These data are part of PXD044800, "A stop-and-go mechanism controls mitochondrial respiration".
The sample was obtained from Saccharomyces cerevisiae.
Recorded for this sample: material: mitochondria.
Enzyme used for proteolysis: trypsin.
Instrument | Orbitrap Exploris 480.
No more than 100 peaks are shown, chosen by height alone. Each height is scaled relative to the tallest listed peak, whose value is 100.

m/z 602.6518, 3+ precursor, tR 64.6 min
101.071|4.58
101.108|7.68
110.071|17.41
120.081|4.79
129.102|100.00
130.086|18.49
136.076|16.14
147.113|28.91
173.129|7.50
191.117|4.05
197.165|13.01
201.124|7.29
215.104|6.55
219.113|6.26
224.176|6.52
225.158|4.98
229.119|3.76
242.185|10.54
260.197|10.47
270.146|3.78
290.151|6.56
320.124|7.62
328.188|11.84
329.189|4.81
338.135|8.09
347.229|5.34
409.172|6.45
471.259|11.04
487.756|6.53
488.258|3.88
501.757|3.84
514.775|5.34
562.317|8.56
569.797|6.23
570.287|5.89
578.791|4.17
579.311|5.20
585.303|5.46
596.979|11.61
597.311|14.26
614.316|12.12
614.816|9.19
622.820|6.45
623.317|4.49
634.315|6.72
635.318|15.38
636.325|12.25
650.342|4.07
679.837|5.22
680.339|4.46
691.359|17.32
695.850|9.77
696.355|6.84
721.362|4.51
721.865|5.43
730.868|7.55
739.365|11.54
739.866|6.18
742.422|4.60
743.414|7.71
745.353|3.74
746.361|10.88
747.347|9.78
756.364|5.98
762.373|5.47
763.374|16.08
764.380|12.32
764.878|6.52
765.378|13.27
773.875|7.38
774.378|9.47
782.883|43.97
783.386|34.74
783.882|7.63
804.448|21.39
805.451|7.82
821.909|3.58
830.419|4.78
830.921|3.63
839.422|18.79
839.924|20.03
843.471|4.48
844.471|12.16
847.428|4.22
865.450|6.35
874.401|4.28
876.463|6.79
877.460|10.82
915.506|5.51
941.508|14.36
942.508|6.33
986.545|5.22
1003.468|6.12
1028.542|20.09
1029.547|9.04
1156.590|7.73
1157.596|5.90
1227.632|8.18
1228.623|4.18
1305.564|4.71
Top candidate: KLSSYAQSHLENTSIK (0.99)
Modified residues: none
Chemical formula: C78H128N22O27
Monoisotopic mass: 1804.9319 Da
Error: +0.9 ppm
Explained intensity: 74%
Cleavages seen: 15 of 15
Source protein: Rotenone-insensitive NADH-ubiquinone oxidoreductase, mitochondrial (NDI1, P32340)
Protein positions: 284-299
Protein's organism: Saccharomyces cerevisiae
Identified fragments:
101.071  imm(Q)
101.108  a1
110.071  imm(H)
129.102  y1-H2O
130.086  y1-NH3
136.076  imm(Y)
147.113  y1
173.129  LS-CO internal
201.124  LS internal
224.176  b2-H2O
225.158  b2-NH3
242.185  b2
260.197  y2
320.124  SSY-H2O internal
338.135  SSY internal
347.229  y3
409.172  SSYA internal
471.259  y8++
501.757  b9++
514.775  y9++
562.317  y5
569.797  y10-H2O++
570.287  y10-NH3++
578.791  y10++
579.311  b5
596.979  precursor-NH3+++
597.311  precursor-NH3+++ M+1
614.316  y11++
614.816  y11++ M+1
622.820  b11++
623.317  b11++ M+1
650.342  b6
679.837  b12++
680.339  b12++ M+1
691.359  y6
695.850  y12++
696.355  y12++ M+1
721.362  b13-H2O++
721.865  b13-H2O++ M+1
730.868  y13-NH3++
739.365  y13++
739.866  y13++ M+1
765.378  b14-NH3++
773.875  b14++
774.378  y14-NH3++
782.883  y14++
783.386  y14++ M+1
783.882  y14++ M+2
804.448  y7
805.451  y7 M+1
821.909  b15-NH3++
830.419  b15++
830.921  b15++ M+1
839.422  y15++
839.924  y15++ M+1
847.428  b8-H2O
865.450  b8
941.508  y8
942.508  y8 M+1
1028.542  y9
1029.547  y9 M+1
1156.590  y10
1157.596  y10 M+1
1227.632  y11